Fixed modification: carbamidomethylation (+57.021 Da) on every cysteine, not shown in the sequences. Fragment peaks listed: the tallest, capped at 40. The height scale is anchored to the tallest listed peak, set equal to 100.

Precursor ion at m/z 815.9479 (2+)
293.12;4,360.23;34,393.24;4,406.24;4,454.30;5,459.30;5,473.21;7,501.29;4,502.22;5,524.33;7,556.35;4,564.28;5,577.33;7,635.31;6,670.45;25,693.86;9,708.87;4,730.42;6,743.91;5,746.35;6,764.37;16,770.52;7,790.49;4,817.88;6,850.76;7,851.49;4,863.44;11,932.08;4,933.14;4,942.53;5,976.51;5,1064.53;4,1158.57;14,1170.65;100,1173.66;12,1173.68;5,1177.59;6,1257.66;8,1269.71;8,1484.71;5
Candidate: ILQVNSLVEAFGNAR
How sure: good, 90%
Modifications: none
Formula: C72H119N21O22
Calculated monoisotopic mass: 1629.8839 Da
Precursor mass error: -1.6 ppm
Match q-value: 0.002
Residues the ladder does not order: I1-V4, N5-S6, E9-A10, F11-R15
Fragment assignments:
ion	m/z
b4	454.30
y5	564.28
y13-H2O^2	693.86
y7-H2O	746.35
y7	764.37
y8	863.44
y9	976.51
y11	1177.59

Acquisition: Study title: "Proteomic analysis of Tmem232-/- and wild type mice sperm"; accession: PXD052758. Origin (species): Mus musculus. Digestion protease: trypsin. MS instrument: timsTOF Pro. Processing: isotope clusters collapsed and converted to charge 1; other peaks left as measured.